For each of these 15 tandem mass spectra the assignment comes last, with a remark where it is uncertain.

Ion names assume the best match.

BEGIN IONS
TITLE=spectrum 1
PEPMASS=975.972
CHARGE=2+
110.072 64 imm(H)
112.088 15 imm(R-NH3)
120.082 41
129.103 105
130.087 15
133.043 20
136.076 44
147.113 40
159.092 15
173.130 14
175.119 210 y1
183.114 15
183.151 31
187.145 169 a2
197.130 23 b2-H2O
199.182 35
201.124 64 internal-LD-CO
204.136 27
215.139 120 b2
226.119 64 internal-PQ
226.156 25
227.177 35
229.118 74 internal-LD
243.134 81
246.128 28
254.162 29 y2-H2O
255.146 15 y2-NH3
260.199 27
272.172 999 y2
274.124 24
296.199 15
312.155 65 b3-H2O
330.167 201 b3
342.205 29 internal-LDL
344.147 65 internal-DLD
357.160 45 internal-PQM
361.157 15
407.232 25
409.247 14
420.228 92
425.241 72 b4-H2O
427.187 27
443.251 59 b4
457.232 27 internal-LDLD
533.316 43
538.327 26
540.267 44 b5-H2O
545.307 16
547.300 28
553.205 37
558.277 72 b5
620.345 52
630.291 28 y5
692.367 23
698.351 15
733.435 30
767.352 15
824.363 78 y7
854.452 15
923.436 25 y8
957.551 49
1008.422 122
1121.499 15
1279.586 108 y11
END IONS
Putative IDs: {"TLDLDLPQMVGHNEDPR at M+1": "99%"}
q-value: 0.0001
Neutral mass: 1949.929 Da (M+1 peak)

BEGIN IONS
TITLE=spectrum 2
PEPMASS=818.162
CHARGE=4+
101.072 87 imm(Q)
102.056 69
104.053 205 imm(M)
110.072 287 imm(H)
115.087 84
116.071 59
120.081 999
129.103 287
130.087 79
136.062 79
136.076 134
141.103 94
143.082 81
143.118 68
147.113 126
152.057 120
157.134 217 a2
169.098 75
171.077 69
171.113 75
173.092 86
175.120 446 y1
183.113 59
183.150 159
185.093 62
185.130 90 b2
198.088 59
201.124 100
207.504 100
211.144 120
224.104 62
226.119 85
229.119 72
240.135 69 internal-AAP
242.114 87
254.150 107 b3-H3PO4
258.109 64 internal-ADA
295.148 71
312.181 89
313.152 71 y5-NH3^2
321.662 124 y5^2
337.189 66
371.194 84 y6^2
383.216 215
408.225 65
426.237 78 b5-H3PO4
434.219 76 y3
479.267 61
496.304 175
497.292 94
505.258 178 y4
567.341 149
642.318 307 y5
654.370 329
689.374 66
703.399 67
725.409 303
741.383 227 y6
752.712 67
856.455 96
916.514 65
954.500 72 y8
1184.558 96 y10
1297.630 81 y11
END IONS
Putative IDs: {"ALS(ph)TAAPSNKRDPLIADAVLDDNVVHAMQR at M+1": "40%", "ALSTAAPS(ph)NKRDPLIADAVLDDNVVHAMQR at M+1": "30%", "ALST(ph)AAPSNKRDPLIADAVLDDNVVHAMQR at M+1": "15%"}
These differ only in where the modification sits.
Neutral mass: 3268.619 Da (M+1 peak)

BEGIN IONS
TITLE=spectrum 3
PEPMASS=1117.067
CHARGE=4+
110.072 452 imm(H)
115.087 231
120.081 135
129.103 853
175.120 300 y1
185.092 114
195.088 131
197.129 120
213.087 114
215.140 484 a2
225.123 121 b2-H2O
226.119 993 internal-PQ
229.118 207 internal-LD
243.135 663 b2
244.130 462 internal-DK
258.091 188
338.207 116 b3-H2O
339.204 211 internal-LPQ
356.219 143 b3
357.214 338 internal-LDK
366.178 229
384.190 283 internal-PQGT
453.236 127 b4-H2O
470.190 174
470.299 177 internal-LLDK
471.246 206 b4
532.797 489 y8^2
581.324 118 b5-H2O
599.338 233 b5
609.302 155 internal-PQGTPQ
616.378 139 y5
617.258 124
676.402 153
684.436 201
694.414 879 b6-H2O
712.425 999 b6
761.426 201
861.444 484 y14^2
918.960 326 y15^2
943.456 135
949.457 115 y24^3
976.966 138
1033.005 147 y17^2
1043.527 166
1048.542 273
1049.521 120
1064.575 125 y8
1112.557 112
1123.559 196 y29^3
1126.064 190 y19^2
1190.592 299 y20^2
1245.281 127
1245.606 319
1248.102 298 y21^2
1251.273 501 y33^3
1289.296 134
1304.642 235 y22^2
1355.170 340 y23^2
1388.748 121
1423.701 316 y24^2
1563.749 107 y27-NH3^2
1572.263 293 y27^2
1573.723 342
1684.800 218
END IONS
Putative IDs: {"ELLDKLPQGTPQPTVHTIDESVLDDTQELADRYEQTLVR at M+2": "70%", "ELLDKLPQGTPQ(deam)PTVHTIDESVLDDTQELADRYEQTLVR at M+1": "15%", "ELLDKLPQ(deam)GTPQPTVHTIDESVLDDTQELADRYEQTLVR at M+1": "10%"}
The extra dalton could be deamidation or an isotope peak.
Neutral mass: 4464.239 Da (M+2 peak)

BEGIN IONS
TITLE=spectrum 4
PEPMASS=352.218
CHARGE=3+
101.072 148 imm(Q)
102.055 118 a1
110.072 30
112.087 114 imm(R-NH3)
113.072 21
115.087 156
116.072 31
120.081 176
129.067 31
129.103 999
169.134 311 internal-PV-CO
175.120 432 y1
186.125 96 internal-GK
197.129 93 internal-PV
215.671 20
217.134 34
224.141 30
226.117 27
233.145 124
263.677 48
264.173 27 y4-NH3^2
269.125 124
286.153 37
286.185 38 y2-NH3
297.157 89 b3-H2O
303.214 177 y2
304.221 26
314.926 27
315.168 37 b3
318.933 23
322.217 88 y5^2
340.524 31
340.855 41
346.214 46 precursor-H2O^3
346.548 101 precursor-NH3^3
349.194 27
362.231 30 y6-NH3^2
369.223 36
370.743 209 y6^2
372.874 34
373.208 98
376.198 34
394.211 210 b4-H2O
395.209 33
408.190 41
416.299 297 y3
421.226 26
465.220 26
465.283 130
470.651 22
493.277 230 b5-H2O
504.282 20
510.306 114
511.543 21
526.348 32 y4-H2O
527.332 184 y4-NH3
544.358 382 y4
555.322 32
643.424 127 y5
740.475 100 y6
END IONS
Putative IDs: {"EGKPVQLKR": "99%"}
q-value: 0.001
Neutral mass: 1053.632 Da

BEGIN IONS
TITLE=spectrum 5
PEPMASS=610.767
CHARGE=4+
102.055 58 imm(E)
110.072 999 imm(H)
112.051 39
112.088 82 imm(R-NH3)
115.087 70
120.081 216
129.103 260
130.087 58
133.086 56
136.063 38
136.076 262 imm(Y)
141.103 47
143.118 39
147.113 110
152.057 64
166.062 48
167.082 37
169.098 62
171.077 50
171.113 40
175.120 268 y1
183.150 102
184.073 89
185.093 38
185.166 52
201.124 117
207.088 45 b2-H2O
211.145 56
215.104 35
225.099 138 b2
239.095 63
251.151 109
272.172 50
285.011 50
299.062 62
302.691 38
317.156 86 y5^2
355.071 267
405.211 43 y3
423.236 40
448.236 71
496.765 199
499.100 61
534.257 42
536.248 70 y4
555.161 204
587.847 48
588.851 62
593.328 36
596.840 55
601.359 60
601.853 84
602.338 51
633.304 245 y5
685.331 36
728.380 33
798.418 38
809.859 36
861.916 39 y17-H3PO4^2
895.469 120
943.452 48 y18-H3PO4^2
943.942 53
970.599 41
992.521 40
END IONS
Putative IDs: {"HSTEYGLTRPGS(ph)GMGGHPMTER at M+2": "50%", "HSTEYGLT(ph)RPGSGMGGHPMTER at M+2": "30%", "HSTEY(ph)GLTRPGSGMGGHPMTER at M+2": "10%"}
These differ only in where the modification sits.
Neutral mass: 2439.039 Da (M+2 peak)

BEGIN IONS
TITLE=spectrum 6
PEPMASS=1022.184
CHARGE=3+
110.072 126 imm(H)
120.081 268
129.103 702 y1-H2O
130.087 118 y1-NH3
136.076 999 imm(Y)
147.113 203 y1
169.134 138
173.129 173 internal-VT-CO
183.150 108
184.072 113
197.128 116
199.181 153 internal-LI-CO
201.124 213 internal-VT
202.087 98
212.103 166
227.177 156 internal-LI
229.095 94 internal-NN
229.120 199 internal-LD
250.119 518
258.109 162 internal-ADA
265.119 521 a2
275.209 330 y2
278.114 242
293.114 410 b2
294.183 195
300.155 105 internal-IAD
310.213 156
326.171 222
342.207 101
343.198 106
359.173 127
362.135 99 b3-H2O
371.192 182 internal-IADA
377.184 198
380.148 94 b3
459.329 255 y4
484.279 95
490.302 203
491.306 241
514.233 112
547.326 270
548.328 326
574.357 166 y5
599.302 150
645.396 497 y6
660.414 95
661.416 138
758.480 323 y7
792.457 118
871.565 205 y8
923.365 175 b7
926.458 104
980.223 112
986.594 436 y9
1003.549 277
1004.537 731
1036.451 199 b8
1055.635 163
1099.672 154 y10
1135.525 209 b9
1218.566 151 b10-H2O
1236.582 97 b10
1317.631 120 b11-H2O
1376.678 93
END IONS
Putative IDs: {"YESYGWHIVTVLDGDNNLDLIADAIKK at M+2": "35%", "YESYGWHIVTVLDGDNN(deam)LDLIADAIKK at M+1": "35%", "YESYGWHIVTVLDGDN(deam)NLDLIADAIKK at M+1": "25%"}
The extra dalton could be deamidation or an isotope peak.
Neutral mass: 3063.530 Da (M+2 peak)

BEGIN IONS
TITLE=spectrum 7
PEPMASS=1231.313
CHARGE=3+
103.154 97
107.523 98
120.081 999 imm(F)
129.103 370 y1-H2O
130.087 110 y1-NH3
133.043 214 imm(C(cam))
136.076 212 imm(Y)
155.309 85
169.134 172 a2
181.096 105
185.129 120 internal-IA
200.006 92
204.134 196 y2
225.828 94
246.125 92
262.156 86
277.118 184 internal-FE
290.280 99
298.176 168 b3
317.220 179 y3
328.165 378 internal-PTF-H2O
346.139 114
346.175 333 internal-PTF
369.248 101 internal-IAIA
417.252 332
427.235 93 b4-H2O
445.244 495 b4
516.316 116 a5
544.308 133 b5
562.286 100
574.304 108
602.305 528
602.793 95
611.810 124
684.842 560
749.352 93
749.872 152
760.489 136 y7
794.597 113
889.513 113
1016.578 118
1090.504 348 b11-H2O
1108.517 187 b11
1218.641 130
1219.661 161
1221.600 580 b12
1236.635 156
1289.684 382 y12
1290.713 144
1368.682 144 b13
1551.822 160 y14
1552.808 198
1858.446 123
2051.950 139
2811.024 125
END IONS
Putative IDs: {"VPTFVGADGYTLFEC(cam)IAIAIYVASQNEKTTLLGK at M+2": "85%"}
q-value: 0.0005
Neutral mass: 3690.917 Da (M+2 peak)

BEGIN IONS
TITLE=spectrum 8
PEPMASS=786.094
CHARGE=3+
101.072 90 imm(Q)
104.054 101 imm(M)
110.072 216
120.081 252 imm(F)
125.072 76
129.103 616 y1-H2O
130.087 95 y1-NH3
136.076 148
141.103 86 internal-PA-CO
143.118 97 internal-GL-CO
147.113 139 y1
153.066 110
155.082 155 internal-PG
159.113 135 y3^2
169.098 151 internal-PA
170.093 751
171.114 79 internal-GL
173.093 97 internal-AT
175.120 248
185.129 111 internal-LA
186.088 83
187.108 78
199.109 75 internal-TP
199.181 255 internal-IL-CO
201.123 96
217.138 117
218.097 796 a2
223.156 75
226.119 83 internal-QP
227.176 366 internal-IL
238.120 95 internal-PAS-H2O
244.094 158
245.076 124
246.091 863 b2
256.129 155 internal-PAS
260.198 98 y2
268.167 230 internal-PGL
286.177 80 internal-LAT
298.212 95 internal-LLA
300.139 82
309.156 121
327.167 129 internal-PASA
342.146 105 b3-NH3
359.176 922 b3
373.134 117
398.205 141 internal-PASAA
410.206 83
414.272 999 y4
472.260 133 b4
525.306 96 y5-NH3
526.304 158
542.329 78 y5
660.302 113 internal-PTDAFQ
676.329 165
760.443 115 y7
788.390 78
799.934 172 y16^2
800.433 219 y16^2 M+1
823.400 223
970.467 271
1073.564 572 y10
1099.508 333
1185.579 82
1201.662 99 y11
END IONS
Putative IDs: {"NMILLATPASAAKPTDAFQPGLK at M+1": "99%"}
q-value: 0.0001
Neutral mass: 2355.260 Da (M+1 peak)

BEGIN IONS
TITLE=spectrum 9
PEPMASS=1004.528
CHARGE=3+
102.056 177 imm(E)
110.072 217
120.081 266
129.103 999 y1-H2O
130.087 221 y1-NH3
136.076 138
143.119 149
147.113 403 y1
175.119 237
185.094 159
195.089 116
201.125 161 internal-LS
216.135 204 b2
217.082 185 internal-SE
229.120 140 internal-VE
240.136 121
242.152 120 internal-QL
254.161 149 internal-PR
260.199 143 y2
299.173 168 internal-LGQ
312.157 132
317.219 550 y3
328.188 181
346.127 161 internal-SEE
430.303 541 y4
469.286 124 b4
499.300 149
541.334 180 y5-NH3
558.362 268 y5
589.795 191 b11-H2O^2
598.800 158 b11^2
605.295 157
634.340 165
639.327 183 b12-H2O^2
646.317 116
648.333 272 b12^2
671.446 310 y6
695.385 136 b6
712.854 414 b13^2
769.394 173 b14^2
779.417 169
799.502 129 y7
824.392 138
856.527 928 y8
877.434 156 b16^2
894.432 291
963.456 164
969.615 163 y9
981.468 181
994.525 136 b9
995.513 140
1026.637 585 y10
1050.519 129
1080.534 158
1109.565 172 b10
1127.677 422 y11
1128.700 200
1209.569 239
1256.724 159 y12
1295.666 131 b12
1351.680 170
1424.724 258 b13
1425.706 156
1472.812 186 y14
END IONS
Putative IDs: {"SKPRPEGLEDSVELSEETGLGQLQLGLK at M+2": "99%"}
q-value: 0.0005
Neutral mass: 3010.562 Da (M+2 peak)

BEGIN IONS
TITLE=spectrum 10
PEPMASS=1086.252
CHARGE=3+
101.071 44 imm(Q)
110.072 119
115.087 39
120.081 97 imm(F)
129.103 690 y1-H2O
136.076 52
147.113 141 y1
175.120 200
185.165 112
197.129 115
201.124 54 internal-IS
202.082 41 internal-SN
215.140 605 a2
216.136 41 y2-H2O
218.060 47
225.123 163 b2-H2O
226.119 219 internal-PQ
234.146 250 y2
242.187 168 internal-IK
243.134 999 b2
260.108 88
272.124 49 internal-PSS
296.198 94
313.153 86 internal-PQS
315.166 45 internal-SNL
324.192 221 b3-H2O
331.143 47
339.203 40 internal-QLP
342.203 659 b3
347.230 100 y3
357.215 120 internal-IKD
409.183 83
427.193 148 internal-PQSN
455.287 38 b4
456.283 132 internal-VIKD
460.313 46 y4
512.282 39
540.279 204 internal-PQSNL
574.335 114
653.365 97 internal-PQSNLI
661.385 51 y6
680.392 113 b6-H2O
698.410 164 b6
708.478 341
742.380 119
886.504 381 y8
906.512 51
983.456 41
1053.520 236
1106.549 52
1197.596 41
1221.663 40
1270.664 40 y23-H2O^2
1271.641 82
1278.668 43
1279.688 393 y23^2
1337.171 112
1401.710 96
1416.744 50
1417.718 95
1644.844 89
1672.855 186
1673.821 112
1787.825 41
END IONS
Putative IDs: {"EIVIKDPSSSNLRPIMNFSQLPQSNLISK at M+1": "90%"}
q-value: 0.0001
Neutral mass: 3255.734 Da (M+1 peak)

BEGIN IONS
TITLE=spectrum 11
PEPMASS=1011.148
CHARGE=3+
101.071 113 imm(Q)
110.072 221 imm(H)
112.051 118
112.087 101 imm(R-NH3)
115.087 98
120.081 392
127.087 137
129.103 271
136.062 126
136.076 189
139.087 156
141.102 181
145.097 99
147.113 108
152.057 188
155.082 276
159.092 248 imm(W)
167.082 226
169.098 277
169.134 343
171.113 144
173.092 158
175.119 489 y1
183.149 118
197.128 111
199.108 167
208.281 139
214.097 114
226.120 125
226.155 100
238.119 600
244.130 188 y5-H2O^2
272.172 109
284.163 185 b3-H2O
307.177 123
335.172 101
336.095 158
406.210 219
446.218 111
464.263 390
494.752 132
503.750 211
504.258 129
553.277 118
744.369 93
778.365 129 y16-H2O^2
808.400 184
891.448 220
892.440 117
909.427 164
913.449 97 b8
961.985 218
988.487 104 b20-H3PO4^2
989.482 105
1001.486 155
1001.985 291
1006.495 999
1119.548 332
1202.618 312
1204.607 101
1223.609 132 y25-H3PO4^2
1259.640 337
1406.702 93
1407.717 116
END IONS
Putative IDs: {"TSLWPN(deam)GRPPS(ph)IATPSATASQTSHASTAR": "50%"}
Neutral mass: 3030.422 Da

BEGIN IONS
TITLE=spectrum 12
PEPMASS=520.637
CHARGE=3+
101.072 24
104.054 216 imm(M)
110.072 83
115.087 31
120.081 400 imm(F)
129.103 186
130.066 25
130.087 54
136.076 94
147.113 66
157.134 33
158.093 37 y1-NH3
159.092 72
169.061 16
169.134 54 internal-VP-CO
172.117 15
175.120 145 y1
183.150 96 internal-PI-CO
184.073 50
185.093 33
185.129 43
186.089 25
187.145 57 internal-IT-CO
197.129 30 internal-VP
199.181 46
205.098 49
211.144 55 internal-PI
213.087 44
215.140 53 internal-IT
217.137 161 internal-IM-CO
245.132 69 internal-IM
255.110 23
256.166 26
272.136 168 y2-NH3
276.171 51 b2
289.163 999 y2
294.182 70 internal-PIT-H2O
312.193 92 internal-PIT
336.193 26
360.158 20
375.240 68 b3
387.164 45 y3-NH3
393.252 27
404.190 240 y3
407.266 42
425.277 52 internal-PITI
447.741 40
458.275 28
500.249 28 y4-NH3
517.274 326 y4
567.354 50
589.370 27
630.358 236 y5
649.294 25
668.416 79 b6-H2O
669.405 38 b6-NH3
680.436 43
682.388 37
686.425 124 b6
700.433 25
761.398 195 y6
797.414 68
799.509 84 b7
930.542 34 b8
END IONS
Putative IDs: {"FKVPITIMLIN(deam)NR": "98%"}
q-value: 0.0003
Neutral mass: 1558.889 Da

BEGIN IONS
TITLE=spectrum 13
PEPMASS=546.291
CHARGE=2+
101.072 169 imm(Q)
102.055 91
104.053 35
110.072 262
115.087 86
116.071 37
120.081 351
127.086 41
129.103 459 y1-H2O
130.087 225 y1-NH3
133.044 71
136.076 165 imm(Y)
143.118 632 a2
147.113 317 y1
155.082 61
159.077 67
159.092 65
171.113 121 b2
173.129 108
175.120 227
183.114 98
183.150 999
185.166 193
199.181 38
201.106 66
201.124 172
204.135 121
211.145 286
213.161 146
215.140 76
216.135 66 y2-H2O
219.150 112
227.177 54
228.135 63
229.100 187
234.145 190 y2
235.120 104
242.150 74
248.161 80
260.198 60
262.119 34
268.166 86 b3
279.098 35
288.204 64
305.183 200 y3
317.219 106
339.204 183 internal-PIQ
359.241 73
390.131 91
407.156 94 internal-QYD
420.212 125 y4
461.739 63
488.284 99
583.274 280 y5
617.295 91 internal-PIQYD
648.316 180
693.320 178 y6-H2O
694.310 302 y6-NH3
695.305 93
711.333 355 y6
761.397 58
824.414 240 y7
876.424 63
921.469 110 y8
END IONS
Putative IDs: {"GLPIQYDASK": "99%"}
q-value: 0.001
Neutral mass: 1090.567 Da

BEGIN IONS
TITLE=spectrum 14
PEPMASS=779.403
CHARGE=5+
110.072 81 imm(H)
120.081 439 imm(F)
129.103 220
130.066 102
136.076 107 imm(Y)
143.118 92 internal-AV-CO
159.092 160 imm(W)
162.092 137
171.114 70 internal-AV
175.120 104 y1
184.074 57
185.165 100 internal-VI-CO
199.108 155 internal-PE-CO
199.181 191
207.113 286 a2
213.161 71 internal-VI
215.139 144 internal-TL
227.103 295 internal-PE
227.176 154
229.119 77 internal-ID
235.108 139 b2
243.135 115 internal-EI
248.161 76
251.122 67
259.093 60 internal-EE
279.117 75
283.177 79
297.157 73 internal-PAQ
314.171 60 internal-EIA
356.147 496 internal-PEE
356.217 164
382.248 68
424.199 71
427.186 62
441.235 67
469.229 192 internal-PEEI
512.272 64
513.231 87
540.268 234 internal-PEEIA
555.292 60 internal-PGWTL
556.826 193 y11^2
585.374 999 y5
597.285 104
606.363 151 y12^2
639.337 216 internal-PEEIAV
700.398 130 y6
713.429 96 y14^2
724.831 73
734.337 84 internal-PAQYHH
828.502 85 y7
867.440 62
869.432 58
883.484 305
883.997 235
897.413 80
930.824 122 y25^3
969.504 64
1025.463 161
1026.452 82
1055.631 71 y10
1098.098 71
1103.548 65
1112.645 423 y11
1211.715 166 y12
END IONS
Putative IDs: {"FSPEEIAVIDPAQYHHYQPGWTLVGGGLKDPLSLR at M+2": "75%", "FSPEEIAVIDPAQYHHYQ(deam)PGWTLVGGGLKDPLSLR at M+1": "10%"}
The extra dalton could be deamidation or an isotope peak.
Neutral mass: 3891.979 Da (M+2 peak)

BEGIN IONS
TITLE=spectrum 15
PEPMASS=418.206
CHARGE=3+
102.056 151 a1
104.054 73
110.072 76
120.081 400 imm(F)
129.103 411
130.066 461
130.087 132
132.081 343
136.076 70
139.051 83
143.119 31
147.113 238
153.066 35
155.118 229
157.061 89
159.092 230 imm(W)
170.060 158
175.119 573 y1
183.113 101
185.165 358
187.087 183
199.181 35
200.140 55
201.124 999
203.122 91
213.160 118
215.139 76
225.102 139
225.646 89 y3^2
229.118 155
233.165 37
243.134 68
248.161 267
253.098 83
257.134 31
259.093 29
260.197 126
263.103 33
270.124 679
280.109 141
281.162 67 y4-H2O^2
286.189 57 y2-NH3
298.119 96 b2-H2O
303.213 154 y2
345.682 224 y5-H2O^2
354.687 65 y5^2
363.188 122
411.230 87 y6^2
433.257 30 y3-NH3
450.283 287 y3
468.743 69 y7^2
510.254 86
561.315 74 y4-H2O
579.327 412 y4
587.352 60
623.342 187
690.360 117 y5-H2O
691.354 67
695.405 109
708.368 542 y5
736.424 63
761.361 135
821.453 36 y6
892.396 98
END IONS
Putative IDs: {"EWDLEEFKR at M+1": "99%"}
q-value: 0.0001
Neutral mass: 1251.596 Da (M+1 peak)

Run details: Organism of origin: Neurospora crassa. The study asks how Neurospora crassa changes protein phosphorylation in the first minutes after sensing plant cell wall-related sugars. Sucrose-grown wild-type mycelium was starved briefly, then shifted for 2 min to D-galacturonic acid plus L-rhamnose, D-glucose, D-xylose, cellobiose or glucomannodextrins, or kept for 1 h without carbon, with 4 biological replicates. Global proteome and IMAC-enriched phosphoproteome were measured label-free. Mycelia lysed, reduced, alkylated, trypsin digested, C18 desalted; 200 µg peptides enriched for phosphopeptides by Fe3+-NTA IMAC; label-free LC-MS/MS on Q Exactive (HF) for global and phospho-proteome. The protease here was trypsin.